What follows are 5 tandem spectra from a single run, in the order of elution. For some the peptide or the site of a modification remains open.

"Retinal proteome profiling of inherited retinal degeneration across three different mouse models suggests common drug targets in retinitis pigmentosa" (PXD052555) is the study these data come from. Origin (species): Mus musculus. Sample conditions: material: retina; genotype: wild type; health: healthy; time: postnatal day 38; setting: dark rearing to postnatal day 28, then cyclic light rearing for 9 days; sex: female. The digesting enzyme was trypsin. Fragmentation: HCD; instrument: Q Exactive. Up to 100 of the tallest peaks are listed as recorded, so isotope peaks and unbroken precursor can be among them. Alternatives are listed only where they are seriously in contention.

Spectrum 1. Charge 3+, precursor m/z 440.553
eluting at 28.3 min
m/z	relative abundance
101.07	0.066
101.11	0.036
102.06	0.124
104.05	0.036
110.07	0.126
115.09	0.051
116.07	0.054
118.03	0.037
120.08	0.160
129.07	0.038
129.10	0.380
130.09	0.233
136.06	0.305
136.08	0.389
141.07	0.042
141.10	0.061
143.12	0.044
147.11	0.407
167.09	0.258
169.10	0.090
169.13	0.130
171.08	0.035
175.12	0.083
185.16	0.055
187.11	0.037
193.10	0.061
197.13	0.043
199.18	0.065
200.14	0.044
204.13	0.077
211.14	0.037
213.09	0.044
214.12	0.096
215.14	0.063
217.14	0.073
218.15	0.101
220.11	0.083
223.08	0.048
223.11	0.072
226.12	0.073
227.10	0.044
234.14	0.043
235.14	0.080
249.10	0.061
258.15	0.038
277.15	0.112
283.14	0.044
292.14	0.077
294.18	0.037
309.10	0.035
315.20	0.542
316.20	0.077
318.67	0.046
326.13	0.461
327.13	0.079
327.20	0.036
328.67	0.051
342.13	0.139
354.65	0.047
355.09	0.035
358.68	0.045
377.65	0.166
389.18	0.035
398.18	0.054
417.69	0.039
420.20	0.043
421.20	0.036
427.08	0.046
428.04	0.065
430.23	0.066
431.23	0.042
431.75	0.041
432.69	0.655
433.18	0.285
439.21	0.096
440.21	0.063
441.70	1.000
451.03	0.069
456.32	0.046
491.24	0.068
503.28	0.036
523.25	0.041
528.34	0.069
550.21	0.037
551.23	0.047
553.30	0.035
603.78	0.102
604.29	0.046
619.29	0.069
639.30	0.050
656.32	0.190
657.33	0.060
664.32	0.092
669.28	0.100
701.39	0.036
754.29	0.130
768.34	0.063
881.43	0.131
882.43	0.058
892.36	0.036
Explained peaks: imm Q = 101.07, imm K = 101.11, imm E = 102.06, imm M = 104.05, imm H = 110.07, y1-H2O = 129.10, y1-NH3 = 130.09, y1 = 147.11, y2-H2O = 200.14, a2 = 217.14, y2 = 218.15, b3²⁺ = 220.11, y3 = 315.20, y3+i = 316.20, y6²⁺ = 328.67, int(PED) = 342.13, int(H[Carbamidomethyl]PQ) = 420.20, y4 = 430.23, y10²⁺ = 603.78, y10²⁺+i = 604.29, y6-NH3 = 639.30, y6 = 656.32, y6+i = 657.33, b5 = 664.32, y8 = 881.43, y8+i = 882.43
Candidate peptides:
* LMH[Carbamidomethyl]PQPEDPAK (confidence 70%)
* [Carbamidomethyl]-LMHPQPEDPAK (confidence 5%)
The site of the modification is ambiguous.

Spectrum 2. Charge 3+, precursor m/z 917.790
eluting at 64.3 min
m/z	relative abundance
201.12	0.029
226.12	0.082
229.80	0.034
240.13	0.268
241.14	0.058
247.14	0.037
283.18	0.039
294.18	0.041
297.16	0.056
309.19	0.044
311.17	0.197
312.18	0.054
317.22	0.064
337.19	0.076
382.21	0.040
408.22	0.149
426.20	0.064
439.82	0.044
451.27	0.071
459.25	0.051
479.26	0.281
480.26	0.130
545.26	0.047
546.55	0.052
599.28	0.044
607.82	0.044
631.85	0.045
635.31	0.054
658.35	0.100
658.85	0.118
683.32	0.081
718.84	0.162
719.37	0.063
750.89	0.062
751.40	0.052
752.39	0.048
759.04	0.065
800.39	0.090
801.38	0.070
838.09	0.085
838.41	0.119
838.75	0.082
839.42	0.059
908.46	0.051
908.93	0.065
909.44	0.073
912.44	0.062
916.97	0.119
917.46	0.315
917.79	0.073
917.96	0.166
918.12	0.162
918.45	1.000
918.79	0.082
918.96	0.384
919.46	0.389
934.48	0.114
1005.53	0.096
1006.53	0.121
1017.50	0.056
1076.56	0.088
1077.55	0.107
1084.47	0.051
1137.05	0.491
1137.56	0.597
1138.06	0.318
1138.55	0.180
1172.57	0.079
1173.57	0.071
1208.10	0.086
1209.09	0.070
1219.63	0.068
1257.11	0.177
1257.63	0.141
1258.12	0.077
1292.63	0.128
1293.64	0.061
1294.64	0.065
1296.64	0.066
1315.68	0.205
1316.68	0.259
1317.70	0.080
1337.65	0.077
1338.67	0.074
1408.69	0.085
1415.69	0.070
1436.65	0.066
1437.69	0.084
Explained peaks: int(PQ) = 226.12, b3 = 240.13, b3+i = 241.14, int(PQA) = 297.16, a4 = 309.19, int(APAA) = 311.17, int(APAA)+i = 312.18, y3 = 317.22, b4 = 337.19, int(PAAAA) = 382.21, b5 = 408.22, int(AEPQ) = 426.20, a6 = 451.27, b6 = 479.26, b6+i = 480.26, y14²⁺ = 658.35, y14²⁺+i = 658.85, y19-NH3²⁺ = 908.93, parent³⁺ = 917.79, parent³⁺+i = 918.12, y9 = 934.48, y10 = 1005.53, y10+i = 1006.53, y21²⁺ = 1017.50, y11 = 1076.56, y24²⁺ = 1137.05, y24²⁺+i = 1137.56, y24²⁺+2i = 1138.06, y24²⁺+3i = 1138.55, y25²⁺ = 1172.57, y26²⁺ = 1208.10, y14 = 1315.68, y14+i = 1316.68
Candidate peptides:
* APAPAAPAAAEPQAEAPAAAASSEQSVAVK and a sodium ion in place of a proton (+21.982 Da), position not fixed by the fragments (confidence 40%)

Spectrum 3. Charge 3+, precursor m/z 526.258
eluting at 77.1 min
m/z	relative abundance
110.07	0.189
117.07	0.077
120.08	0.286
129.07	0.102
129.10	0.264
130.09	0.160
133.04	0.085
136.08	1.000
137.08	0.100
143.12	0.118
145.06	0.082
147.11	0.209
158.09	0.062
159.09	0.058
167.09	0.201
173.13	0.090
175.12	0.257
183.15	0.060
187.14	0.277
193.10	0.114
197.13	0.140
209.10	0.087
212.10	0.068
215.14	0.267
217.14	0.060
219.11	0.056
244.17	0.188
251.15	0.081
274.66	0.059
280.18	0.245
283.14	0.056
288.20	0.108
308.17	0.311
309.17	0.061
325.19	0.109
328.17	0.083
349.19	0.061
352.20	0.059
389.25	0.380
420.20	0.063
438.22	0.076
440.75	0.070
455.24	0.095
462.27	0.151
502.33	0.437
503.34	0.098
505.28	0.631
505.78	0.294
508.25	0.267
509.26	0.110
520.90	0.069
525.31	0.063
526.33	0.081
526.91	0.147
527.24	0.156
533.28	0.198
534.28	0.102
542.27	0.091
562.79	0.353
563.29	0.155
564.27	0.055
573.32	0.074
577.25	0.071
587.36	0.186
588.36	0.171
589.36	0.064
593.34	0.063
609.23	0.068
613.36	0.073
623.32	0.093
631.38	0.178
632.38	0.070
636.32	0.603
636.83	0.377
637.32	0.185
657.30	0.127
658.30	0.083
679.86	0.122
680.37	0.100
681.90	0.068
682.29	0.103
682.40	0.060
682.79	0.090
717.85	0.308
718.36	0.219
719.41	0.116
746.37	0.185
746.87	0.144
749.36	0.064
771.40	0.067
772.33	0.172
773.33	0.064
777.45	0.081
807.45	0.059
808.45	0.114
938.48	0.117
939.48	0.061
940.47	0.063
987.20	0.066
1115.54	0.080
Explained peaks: imm H = 110.07, imm F = 120.08, y1-NH3 = 158.09, a1 = 167.09, y1 = 175.12, a2 = 280.18, y2 = 288.20, b2 = 308.17, b2+i = 309.17, y3 = 389.25, b3 = 455.24, y4 = 502.33, y4+i = 503.34, b4 = 542.27, y5-H2O = 613.36, y5 = 631.38, b5 = 657.30, b5+i = 658.30, b6 = 772.33
Candidate peptides:
* [Carbamidomethyl]-HIFSDDSSELTIR (confidence 45%)
* H[Carbamidomethyl]IFSDDSSELTIR (confidence 25%)
The site of the modification is ambiguous.

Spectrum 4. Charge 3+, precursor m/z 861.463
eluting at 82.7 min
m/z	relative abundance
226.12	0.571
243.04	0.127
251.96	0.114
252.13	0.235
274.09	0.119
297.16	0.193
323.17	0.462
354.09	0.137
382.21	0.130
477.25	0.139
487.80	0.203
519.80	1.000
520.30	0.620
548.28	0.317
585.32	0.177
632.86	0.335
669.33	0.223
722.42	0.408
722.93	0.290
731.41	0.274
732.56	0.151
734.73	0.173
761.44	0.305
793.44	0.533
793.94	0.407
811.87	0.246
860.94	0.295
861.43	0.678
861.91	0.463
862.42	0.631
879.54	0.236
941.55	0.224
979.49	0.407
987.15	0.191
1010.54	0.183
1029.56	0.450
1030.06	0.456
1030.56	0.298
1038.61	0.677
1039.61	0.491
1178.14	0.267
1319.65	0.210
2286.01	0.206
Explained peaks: int(PGA) = 226.12, int(PPG) = 252.13, int(APGA) = 297.16, int(PPGA) = 323.17, int(PPGAPG) = 477.25, y10²⁺ = 519.80, y10²⁺+i = 520.30, b9 = 669.33, y7 = 731.41, y17²⁺ = 793.44, y17²⁺+i = 793.94, y9 = 941.55, b13-H2O = 979.49
Candidate peptides:
* GAAAAAAGQAGTVPPGAPGAPPLP[Oxidation]GMAIVK (confidence 25%)
* GAAAAAAGQAGTVPPGAPGAPPLPGM[Oxidation]AIVK (confidence 5%)
The site of the modification is ambiguous.

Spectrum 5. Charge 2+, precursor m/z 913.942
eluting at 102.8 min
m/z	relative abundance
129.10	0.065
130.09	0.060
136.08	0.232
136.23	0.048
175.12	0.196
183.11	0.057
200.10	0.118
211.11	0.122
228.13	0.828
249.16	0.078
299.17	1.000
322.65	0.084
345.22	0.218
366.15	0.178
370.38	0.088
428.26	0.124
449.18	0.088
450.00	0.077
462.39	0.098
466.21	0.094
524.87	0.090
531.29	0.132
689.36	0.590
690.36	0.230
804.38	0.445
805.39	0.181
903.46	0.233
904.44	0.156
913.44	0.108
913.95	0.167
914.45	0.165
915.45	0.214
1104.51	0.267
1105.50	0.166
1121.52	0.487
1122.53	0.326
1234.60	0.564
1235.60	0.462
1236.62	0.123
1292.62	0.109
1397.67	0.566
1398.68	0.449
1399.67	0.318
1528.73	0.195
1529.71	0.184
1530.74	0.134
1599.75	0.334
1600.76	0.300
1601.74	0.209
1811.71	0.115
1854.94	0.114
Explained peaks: imm Y = 136.08, y1 = 175.12, int(QA) = 200.10, b2-NH3 = 211.11, b2 = 228.13, b3 = 299.17, y3 = 345.22, int(AMY) = 366.15, y5 = 531.29, y7 = 689.36, y7+i = 690.36, y8 = 804.38, y8+i = 805.39, y10 = 1121.52, y10+i = 1122.53, y11 = 1234.60, y11+i = 1235.60, y11+2i = 1236.62, y12 = 1397.67, y14 = 1599.75, y14+i = 1600.76
Candidate peptides:
* VQAMYIW[Dioxidation]VDGTGEGLR (confidence 90%)
Matched intensity: 64% | Bonds covered: 10 of 15 | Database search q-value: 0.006 | Residues the ladder does not order: V1-Q2, W7-V8, G10-T11, G12-E13, G14-L15